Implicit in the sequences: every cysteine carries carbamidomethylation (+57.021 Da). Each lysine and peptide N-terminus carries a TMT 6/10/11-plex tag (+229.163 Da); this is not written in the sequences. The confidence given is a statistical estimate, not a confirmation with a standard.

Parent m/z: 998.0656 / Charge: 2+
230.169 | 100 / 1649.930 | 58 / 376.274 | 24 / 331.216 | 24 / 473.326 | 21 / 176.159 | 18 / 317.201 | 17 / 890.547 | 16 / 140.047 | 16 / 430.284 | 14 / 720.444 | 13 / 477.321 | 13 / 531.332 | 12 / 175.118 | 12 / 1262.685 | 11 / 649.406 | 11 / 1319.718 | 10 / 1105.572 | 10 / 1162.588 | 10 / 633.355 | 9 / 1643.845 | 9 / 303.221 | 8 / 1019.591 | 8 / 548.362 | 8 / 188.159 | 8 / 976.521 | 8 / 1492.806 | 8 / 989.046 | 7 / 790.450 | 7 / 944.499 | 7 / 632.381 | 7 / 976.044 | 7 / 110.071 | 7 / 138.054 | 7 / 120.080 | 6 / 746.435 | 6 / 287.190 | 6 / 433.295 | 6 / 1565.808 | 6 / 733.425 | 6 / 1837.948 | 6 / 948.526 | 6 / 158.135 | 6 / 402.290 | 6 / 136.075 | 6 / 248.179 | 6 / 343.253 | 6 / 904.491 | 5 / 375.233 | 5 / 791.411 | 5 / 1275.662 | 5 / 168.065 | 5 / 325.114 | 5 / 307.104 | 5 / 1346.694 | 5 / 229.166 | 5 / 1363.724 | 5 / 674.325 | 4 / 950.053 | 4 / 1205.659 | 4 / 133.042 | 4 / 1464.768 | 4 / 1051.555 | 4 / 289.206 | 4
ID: SITTTGWEGIATATK (99%)
Chemical formula: C83[13C]8H149N19[15N]2O28
Theoretical neutral mass: 1994.1090 Da
Explained intensity: 51%
Cleavages seen: 14 of 14
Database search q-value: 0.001
Neutral mass: 1994.117 Da
Order taken from the database: none
Interpreted peaks:
  230.169 tag ion
  289.206 a1
  317.201 b1
  376.274 y1
  402.290 a2
  430.284 b2
  477.321 y2
  531.332 b3
  548.362 y3
  632.381 b4
  649.406 y4
  720.444 y5
  733.425 b5
  790.450 b6
  890.547 y7
  948.526 a7
  976.521 b7
  989.046 parent-H2O++
  1019.591 y8
  1105.572 b8
  1162.588 b9
  1205.659 y9
  1262.685 y10
  1275.662 b10
  1346.694 b11
  1363.724 y11
  1464.768 y12
  1565.808 y13

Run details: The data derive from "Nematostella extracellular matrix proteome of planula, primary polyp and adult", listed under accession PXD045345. organism=Nematostella vectensis. Conditions of this sample: material: decellularized mesoglea (extracellular matrix). The enzyme used for digestion was trypsin. MS used: Q Exactive.